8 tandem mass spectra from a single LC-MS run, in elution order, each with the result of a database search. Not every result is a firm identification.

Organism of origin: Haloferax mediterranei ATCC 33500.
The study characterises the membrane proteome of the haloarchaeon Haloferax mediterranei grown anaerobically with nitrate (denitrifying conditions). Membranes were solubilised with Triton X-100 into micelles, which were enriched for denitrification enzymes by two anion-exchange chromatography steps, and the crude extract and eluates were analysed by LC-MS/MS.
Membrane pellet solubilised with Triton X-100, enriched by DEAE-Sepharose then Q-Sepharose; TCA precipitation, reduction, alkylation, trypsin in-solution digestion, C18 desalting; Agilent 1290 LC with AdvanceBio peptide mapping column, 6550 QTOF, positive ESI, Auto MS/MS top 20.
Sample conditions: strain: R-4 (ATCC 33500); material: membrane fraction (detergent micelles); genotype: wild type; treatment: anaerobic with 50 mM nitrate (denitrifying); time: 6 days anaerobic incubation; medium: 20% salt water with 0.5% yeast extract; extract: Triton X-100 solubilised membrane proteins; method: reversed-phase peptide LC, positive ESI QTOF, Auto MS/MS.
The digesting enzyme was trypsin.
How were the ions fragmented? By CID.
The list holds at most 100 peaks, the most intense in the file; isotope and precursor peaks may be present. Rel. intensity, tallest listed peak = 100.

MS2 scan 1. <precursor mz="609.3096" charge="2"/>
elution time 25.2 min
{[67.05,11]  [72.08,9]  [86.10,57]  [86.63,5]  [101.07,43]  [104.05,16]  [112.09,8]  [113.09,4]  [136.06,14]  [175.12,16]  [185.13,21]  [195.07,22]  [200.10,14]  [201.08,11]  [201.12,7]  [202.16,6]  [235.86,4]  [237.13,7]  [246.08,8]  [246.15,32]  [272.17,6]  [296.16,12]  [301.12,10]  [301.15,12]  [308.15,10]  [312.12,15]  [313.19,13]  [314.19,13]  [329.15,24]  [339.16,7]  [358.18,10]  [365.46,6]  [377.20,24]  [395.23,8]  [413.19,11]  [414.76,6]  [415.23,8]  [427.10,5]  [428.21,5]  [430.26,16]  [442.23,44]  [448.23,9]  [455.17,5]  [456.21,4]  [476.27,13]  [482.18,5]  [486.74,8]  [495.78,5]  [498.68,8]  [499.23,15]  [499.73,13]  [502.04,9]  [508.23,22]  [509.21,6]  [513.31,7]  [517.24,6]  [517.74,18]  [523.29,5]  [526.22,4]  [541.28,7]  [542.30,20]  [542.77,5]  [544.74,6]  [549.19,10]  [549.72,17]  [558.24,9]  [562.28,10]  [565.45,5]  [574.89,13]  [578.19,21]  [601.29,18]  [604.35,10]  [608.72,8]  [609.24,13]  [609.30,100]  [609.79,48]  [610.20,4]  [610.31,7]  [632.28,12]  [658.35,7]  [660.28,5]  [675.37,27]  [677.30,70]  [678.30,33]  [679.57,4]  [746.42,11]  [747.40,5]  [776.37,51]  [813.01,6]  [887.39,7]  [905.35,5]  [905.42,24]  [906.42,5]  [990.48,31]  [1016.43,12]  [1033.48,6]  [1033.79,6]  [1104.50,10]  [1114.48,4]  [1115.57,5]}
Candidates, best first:
#1 IAQEVN[+0.9840]NAMAR [likely, 80%]
#2 IAQEVNN[+0.9840]AMAR [unlikely, 5%]
Peak labels, taking the likeliest candidate:
imm(V): 72.08
imm(L/I): 86.10
imm(M): 104.05
imm(R-NH3): 112.09
y1: 175.12
b2: 185.13
y2: 246.15
b3-NH3: 296.16
b3: 313.19
int AQE: 329.15
y6^2: 339.16
y3: 377.20
int AQEV: 428.21
b4: 442.23
y4: 448.23
y9-H2O^2: 508.23
y9^2: 517.24
b5-H2O: 523.29
y5: 562.28
parent^2: 609.30
y6-NH3: 660.28
y6: 677.30
y6 M+1: 678.30
y7: 776.37
y8-H2O: 887.39
y8: 905.42
y8 M+1: 906.42
y9-NH3: 1016.43
y9: 1033.48
y10: 1104.50

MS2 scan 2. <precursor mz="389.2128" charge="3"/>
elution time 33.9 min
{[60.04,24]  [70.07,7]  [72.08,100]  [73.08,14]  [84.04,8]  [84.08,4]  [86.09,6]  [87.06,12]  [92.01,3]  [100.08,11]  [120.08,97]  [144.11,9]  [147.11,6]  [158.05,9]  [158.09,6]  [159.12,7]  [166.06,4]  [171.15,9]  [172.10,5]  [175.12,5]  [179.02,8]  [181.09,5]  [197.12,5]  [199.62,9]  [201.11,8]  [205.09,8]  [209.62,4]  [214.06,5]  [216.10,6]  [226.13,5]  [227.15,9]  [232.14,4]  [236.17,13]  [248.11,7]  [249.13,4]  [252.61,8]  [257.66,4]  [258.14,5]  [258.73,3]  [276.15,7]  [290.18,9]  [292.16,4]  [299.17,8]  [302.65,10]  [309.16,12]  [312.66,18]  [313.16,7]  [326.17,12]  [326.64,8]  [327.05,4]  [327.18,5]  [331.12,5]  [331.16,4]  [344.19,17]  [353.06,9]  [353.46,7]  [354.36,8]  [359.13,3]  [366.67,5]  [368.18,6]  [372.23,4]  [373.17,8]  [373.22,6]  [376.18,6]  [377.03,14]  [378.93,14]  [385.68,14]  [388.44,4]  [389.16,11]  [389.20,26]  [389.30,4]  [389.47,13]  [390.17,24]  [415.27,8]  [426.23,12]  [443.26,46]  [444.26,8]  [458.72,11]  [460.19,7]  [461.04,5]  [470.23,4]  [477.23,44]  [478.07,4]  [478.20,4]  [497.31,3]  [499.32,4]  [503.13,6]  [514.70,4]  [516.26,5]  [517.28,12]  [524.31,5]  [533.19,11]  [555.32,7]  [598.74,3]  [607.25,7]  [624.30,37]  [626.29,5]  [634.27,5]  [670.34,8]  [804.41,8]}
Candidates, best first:
#1 ATK[+43.0058]VVFSNEK [possible, 45%]
#2 [+43.0058]-ATKVVFSNEK [possible, 40%]
Peak labels, taking the likeliest candidate:
imm(S): 60.04
imm(V): 72.08
imm(E-H2O): 84.04
imm(K-NH3): 84.08
imm(N): 87.06
imm(F): 120.08
y1: 147.11
y2: 276.15
int SNE: 331.12
b3: 344.19
y3-NH3: 373.17
b4-NH3: 426.23
b4: 443.26
b4 M+1: 444.26
y4-NH3: 460.19
y4: 477.23
b5-H2O: 524.31
y5: 624.30

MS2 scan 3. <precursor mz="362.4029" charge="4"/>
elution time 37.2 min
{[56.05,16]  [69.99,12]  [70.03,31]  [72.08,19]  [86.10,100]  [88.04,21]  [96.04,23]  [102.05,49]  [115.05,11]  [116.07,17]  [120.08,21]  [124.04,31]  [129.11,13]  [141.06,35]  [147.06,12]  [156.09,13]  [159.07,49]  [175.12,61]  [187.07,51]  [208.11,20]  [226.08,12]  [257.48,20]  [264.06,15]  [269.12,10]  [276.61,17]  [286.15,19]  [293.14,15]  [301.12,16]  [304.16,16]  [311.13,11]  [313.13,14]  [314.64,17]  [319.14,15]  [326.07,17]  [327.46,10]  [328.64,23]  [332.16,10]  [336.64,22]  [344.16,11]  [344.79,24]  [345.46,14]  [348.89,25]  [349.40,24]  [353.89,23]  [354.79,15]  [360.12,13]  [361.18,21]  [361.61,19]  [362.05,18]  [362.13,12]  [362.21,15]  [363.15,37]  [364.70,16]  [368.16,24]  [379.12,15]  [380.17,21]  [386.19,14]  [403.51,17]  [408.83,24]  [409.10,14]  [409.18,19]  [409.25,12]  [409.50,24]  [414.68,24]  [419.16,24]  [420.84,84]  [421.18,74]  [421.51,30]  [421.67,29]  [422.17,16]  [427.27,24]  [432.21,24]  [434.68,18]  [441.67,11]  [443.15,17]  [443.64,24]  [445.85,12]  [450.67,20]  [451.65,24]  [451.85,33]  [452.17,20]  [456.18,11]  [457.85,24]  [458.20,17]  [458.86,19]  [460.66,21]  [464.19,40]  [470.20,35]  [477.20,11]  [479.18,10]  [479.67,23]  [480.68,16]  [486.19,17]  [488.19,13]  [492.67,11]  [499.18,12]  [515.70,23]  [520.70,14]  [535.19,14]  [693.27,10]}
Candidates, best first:
#1 GEGGILYNEDGER, carrying a potassium ion in place of a proton (+37.956 Da) at an undetermined site [probable, 90%]
Peak labels:
imm(L/I): 86.10
imm(D): 88.04
imm(E): 102.05
imm(R): 129.11
a2: 159.07
y1: 175.12
b2: 187.07
b3-H2O: 226.08
y2-H2O: 286.15
b4: 301.12
y2: 304.16
y3-NH3: 344.16
y6^2: 379.12
y7-H2O^2: 451.65
y4-H2O: 458.20
y7^2: 460.66

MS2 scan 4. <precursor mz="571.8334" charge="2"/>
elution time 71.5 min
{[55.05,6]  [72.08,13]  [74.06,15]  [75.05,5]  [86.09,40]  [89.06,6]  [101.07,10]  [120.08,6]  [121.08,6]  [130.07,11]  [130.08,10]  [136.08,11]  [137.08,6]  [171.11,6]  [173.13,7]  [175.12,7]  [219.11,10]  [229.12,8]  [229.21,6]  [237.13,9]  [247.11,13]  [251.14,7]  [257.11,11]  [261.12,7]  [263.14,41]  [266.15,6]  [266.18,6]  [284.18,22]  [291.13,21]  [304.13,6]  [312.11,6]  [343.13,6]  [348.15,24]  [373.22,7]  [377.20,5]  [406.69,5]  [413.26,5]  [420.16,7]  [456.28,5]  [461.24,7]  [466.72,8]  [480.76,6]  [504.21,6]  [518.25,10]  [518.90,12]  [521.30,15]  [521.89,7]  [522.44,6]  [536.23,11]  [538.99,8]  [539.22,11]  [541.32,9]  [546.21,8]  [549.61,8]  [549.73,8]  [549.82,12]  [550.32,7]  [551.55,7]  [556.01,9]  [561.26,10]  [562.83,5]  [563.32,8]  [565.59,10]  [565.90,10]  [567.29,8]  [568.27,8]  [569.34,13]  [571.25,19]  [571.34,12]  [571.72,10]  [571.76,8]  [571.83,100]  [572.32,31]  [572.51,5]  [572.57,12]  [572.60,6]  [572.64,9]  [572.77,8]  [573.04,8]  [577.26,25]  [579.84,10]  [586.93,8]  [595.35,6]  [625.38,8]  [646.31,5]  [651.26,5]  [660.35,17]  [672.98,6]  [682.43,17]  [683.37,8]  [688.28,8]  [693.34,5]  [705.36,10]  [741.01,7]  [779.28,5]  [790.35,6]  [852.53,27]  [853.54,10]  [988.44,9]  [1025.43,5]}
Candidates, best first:
#1 [+26.0157]-TYGILTAIHK [possible, 60%]
Peak labels:
imm(T): 74.06
imm(L/I): 86.09
imm(Y): 136.08
a2: 263.14
y2: 284.18
b2: 291.13
b3: 348.15
b4: 461.24
parent-H2O^2: 562.83
parent-NH3^2: 563.32
y5: 569.34
parent^2: 571.83
y6: 682.43
y8: 852.53
y8 M+1: 853.54

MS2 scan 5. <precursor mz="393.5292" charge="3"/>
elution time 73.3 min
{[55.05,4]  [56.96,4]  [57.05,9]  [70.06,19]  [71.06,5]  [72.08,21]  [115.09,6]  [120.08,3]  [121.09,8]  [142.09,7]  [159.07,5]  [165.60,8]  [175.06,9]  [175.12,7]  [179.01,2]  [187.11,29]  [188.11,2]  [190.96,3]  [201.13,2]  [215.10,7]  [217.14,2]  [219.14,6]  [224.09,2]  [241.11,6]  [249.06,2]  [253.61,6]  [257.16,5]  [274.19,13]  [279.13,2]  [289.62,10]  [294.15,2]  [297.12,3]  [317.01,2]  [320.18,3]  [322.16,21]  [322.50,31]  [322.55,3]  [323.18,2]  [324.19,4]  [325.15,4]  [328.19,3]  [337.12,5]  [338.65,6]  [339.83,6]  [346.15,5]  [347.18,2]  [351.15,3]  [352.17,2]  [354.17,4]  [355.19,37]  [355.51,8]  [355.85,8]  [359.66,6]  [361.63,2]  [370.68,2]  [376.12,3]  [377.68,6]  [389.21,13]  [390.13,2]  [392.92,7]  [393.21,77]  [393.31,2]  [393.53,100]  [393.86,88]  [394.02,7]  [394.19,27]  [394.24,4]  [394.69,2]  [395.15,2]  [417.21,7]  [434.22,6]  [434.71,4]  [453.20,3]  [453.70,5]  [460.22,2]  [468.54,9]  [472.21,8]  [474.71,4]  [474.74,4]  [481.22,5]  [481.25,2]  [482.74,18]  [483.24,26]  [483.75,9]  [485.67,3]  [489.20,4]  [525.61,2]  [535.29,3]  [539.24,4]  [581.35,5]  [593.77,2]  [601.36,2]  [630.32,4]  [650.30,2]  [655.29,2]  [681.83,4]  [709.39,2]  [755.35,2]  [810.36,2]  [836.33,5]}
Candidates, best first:
#1 DVPLDVIDVR plus a calcium ion in place of two protons (+37.947 Da), site not determined [likely, 65%]
Peak labels:
imm(P): 70.06
imm(V): 72.08
a2: 187.11
b2: 215.10
y2-NH3: 257.16
y2: 274.19
y8^3: 322.16
y9^3: 355.19
y6^2: 377.68
y3: 389.21
parent^3: 393.53
y7^2: 434.22
y8^2: 482.74
y5: 601.36

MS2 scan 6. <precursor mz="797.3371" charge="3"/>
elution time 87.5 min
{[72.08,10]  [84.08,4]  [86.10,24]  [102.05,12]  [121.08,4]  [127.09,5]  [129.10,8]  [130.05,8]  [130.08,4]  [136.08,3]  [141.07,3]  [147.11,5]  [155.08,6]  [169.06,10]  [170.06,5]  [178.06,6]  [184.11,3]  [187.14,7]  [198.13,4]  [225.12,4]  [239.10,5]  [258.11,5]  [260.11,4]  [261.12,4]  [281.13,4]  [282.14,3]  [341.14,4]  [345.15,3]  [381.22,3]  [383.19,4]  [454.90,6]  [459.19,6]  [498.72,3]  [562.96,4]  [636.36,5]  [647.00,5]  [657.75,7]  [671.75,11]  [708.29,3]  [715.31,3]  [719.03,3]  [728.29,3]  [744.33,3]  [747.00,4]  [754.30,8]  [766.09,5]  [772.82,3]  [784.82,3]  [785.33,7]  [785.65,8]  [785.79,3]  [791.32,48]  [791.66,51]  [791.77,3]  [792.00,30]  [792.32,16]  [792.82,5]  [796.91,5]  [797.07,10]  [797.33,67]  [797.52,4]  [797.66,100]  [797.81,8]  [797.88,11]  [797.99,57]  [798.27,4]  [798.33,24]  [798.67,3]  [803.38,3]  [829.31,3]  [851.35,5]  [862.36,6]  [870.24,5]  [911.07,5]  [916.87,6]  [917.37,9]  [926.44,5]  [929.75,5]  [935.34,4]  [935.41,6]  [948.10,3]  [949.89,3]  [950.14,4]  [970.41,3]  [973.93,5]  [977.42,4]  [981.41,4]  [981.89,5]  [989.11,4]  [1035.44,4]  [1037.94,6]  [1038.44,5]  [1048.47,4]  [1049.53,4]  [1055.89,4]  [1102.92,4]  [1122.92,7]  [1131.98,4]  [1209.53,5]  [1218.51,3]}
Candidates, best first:
#1 EGEIEMDMQQILSDEEVNDK plus a potassium ion in place of a proton (+37.956 Da), site not determined [unlikely, 30%]
Peak labels:
imm(V): 72.08
imm(K-NH3): 84.08
imm(L/I): 86.10
a1: 102.05
y1-H2O: 129.10
y1-NH3: 130.08
y1: 147.11
b2-H2O: 169.06
y8-H2O^2: 459.19
y6-H2O: 715.31
parent-H2O^3: 791.32
parent-H2O^3 M+1: 791.66
parent-H2O^3 M+2: 792.00
parent^3: 797.33
parent^3 M+1: 797.66
parent^3 M+2: 797.99
parent^3 M+3: 798.33
y14^2: 851.35
y15^2: 916.87
y8-H2O: 917.37
y8: 935.41
y16^2: 981.41
y17^2: 1037.94
y17^2 M+1: 1038.44
y9: 1048.47

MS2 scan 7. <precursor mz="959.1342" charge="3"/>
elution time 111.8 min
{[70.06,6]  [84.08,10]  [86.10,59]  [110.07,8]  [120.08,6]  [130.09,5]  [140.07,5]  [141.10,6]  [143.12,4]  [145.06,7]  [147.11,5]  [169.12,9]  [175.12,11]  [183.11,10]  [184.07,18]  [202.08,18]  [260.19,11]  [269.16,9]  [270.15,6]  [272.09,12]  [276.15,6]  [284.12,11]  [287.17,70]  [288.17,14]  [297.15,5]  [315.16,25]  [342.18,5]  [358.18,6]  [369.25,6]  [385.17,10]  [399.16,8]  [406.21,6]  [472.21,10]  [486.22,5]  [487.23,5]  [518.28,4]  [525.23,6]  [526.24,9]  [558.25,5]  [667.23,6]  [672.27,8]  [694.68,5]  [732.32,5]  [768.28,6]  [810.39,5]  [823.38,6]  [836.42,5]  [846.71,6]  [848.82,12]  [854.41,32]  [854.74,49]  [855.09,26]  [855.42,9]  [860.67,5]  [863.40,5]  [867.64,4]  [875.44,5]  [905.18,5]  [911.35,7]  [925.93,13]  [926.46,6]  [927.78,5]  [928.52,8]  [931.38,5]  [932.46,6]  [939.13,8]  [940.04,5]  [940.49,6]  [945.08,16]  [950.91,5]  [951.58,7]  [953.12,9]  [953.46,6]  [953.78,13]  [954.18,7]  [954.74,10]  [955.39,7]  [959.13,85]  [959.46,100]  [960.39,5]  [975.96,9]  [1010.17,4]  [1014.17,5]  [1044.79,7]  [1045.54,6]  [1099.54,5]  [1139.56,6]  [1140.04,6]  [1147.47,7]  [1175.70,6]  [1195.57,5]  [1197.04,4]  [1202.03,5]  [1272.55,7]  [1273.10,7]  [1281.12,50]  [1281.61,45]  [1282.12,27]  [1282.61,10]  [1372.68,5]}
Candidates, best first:
#1 GSGLPADDIVEQIDAAADDENAEALLLK + a sodium ion in place of a proton (+21.982 Da) (site open) [unlikely, 30%]
Peak labels:
imm(P): 70.06
imm(L/I): 86.10
y1-NH3: 130.09
b3-H2O: 184.07
b3: 202.08
y2: 260.19
int PAD: 284.12
a4: 287.17
a4 M+1: 288.17
b4-H2O: 297.15
b4: 315.16
y16^2: 836.42
parent-H2O^3: 953.12
parent-H2O^3 M+1: 953.46
parent^3: 959.13
parent^3 M+1: 959.46
y18^2: 975.96
y21^2: 1139.56
y24^2: 1281.12
y24^2 M+1: 1281.61
y24^2 M+2: 1282.12
y24^2 M+3: 1282.61
y13: 1372.68

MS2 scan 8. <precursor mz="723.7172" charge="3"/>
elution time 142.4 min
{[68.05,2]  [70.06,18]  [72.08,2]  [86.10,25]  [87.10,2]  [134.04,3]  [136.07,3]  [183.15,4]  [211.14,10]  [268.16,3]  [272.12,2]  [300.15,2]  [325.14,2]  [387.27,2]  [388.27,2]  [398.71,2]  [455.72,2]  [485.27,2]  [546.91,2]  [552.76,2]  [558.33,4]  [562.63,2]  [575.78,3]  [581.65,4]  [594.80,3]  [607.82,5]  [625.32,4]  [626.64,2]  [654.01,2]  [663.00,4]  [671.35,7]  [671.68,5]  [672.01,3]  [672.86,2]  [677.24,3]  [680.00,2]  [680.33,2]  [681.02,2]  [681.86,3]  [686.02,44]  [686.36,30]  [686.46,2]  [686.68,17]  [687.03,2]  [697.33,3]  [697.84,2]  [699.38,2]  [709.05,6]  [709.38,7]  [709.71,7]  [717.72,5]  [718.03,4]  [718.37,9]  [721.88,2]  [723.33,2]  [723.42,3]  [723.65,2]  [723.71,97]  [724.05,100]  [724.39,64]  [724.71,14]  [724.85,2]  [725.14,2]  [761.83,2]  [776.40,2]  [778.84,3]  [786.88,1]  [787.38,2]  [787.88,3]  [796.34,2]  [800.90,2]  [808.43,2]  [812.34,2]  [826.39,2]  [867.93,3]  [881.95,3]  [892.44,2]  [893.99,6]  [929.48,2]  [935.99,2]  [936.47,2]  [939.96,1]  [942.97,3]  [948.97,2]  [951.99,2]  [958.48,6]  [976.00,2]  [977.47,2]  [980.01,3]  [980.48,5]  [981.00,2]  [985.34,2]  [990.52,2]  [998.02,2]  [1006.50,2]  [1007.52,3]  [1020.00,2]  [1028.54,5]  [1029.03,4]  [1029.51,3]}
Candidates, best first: unidentified